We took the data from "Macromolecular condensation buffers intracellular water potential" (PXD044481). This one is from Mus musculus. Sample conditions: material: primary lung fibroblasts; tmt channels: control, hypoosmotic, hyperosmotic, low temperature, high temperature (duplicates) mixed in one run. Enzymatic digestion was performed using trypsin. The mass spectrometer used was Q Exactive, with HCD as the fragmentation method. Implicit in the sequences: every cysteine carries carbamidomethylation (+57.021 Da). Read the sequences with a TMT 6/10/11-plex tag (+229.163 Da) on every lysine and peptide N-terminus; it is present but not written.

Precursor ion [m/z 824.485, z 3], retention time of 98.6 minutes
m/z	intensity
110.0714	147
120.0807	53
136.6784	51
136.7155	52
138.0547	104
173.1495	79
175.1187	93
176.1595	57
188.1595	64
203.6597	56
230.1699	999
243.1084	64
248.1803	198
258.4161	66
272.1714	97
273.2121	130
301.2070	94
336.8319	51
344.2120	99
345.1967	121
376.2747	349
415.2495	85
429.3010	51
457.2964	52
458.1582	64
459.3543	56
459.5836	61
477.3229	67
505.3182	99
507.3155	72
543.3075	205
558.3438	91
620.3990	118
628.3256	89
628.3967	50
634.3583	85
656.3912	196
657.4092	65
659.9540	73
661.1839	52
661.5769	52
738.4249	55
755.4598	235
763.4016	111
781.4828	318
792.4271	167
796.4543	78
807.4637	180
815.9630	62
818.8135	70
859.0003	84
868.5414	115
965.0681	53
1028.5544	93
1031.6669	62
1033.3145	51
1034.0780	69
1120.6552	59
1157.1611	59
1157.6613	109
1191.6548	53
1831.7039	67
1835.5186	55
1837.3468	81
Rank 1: ANQLVLQNQLKEEEK (prob. 0.99)
Formula: C100[13C]12H190N25[15N]3O33 | Matched intensity: 44% | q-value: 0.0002
Explained peaks: [(376.2747, "y1"), (505.3182, "y2"), (634.3583, "y3"), (763.4016, "y4"), (1120.6552, "y5"), (738.4249, "y8++"), (859.0003, "y10++"), (965.0681, "y12++"), (301.2070, "b1"), (415.2495, "b2"), (543.3075, "b3"), (656.3912, "b4"), (755.4598, "b5"), (868.5414, "b6"), (273.2121, "a1"), (628.3967, "a4"), (818.8135, "prec-NH3+++"), (230.1699, "intact tag")]
Likely interfering peptide: NLTVQQDIMK, charge 2, m/z 824.48; its peaks: b2 457.2964, y2 507.3155, b3 558.3438, y3 620.3990, b4 657.4092, b7 1028.5544, y8 1191.6548